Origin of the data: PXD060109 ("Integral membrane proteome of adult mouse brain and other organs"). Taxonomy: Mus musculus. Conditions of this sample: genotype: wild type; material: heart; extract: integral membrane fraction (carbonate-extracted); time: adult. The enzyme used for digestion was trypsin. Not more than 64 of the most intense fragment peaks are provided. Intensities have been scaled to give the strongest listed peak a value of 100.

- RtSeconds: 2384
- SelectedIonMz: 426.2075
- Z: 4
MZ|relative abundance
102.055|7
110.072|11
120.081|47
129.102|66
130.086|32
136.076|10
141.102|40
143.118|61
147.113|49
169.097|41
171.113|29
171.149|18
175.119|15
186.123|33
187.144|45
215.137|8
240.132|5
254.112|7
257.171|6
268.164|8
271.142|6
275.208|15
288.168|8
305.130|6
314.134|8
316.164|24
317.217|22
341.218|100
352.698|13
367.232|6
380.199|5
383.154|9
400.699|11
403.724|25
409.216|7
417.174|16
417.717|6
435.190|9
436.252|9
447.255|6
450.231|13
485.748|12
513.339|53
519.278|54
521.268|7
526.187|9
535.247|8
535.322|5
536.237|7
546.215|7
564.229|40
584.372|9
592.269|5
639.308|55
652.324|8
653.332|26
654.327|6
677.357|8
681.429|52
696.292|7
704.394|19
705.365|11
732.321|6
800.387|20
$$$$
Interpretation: [Formyl]-DKYEPAAVSEHGDKK
Certainty: likely, 75%
Other candidates: anything else - unlikely, 25%
Precursor neutral mass: 1700.801 Da
Marked peaks: 102.055 [imm E] | 110.072 [imm H] | 129.102 [y1-H2O] | 130.086 [y1-NH3] | 136.076 [imm Y] | 147.113 [y1] | 240.132 [int(PAA)] | 254.112 [b2-H2O] | 275.208 [y2] | 380.199 [y11+++] | 400.699 [y7++] | 417.174 [b3-H2O] | 435.190 [b3] | 447.255 [y4] | 450.231 [y8++] | 485.748 [y9++] | 521.268 [y10++] | 536.237 [a4] | 546.215 [b4-H2O] | 564.229 [b4] | 732.321 [b6] | 800.387 [y7]